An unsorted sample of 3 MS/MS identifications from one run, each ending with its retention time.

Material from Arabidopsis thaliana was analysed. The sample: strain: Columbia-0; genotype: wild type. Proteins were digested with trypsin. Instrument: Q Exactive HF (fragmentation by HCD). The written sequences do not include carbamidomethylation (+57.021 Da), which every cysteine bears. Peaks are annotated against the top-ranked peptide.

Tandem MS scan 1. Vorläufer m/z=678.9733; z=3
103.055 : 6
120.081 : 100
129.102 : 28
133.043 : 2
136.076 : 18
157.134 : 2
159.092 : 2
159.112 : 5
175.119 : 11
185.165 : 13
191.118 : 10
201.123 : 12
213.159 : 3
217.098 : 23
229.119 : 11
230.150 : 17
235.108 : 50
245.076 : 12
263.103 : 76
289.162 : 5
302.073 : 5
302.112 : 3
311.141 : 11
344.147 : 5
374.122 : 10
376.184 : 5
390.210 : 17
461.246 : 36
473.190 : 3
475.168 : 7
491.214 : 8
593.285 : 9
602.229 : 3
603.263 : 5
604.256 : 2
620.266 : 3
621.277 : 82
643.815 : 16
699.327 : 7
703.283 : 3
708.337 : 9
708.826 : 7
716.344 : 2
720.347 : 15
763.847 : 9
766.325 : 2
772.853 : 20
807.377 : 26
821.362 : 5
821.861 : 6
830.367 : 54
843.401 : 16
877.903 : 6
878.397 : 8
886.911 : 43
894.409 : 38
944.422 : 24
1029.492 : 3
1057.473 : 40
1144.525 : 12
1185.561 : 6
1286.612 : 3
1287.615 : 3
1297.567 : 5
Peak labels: 175.12 y1, 289.16 y2, 390.21 y3, 461.25 y4, 621.28 y5, 311.14 y5(2+), 720.35 y6, 807.38 y7, 894.41 y8, 1057.47 y9, 1185.56 y10, 593.29 y10(2+), 1286.61 y11, 643.82 y11(2+), 708.34 y12(2+), 772.85 y13(2+), 830.37 y14(2+), 886.91 y15(2+), 944.42 y16(2+), 263.10 b2, 376.18 b3, 491.21 b4, 603.26 y5-18, 604.26 y5-17, 699.33 y12-18(2+), 763.85 y13-18(2+), 821.36 y14-18(2+), 821.86 y14-17(2+), 877.90 y15-18(2+), 878.40 y15-17(2+), 1297.57 b11-18, 235.11 a2, 201.12 internal DI-28, 229.12 internal DI, 230.15 internal TK, 245.08 internal DE, 344.15 internal DID, 374.12 internal DEE, 473.19 internal DIDE, 475.17 internal DEET, 120.08 immonium F, 133.04 immonium C(cam), 136.08 immonium Y, 1287.62 y11 isotope
Potential peptides:
1) FDIDEETKYSSVCATNR | 99%
Retention time: 59.8 min

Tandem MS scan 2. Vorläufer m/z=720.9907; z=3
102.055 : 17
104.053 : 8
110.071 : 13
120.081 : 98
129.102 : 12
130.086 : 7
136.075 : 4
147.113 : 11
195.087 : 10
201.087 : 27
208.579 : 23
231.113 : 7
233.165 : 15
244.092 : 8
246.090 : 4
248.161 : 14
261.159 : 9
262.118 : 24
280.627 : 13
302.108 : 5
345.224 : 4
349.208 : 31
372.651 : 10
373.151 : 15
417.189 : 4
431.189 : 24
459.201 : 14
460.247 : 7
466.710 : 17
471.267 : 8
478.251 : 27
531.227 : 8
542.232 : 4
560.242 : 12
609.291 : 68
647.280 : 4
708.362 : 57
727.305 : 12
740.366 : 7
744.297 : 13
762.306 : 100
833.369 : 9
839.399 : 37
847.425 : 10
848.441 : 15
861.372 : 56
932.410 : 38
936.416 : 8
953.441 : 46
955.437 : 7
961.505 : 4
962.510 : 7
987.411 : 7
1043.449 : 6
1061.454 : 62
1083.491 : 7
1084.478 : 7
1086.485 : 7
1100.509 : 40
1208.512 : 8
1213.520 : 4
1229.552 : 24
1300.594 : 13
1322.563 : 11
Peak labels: 147.11 y1, 248.16 y2, 349.21 y3, 478.25 y4, 609.29 y5, 708.36 y6, 839.40 y7, 953.44 y8, 1100.51 y9, 1229.55 y10, 1300.59 y11, 195.09 b2, 459.20 b4, 560.24 b5, 280.63 b5(2+), 647.28 b6, 762.31 b7, 861.37 b8, 431.19 b8(2+), 932.41 b9, 466.71 b9(2+), 1061.45 b10, 531.23 b10(2+), 1208.51 b11, 1322.56 b12, 727.31 b13(2+), 129.10 y1-18, 130.09 y1-17, 231.11 y4-17(2+), 936.42 y8-17, 1083.49 y9-17, 542.23 b5-18, 744.30 b7-18, 372.65 b7-18(2+), 1043.45 b10-18, 201.09 internal AE, 246.09 internal NM, 262.12 internal FN, 102.06 immonium E, 104.05 immonium M, 110.07 immonium H, 120.08 immonium F, 136.08 immonium Y
Potential peptides:
1) HGTYTSDVAEFNMVMETTK | 99%
Retention time: 82.8 min

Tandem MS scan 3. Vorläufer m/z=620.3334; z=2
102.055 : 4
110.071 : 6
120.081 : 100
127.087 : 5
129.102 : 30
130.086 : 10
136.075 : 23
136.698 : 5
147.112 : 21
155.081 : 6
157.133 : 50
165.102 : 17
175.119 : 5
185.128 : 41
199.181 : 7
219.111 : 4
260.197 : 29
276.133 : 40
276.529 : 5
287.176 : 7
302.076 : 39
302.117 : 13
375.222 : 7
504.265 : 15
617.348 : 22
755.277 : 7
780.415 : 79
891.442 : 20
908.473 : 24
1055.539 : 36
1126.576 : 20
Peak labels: 147.11 y1, 260.20 y2, 375.22 y3, 504.27 y4, 617.35 y5, 780.42 y6, 908.47 y7, 1055.54 y8, 1126.58 y9, 185.13 b2, 129.10 y1-18, 130.09 y1-17, 891.44 y7-17, 157.13 a2, 219.11 internal AF, 276.13 internal FQ, 102.06 immonium E, 120.08 immonium F, 136.08 immonium Y
Potential peptides:
1) LAFQYLEDLK | 99%
Retention time: 93.1 min